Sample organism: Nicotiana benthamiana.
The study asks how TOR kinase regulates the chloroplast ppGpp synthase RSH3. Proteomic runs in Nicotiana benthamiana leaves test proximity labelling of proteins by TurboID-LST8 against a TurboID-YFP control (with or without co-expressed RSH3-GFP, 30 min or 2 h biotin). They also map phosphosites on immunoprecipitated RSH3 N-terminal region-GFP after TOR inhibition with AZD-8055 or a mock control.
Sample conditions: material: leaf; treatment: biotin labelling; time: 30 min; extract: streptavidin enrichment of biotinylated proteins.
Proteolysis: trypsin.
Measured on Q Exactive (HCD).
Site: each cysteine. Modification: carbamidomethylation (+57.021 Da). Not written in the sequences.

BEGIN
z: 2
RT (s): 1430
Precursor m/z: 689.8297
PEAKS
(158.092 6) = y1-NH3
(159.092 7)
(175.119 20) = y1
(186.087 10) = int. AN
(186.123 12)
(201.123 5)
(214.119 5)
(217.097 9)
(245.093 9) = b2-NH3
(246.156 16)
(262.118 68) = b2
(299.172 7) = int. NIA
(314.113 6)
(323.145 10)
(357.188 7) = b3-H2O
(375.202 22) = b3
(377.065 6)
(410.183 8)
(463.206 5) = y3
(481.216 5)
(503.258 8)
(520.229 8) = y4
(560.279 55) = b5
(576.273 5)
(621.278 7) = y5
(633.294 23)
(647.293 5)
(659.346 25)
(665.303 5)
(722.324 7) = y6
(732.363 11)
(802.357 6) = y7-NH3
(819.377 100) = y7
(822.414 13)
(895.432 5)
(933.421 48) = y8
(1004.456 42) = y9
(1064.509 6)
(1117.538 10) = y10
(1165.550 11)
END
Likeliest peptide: FNIANPTTGCQR - 0.99
Molecular formula: C57H91N19O19S
Explained intensity: 68%
Bonds covered: 9 of 11
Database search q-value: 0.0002
Residues the ladder does not order: F1-N2, C10-Q11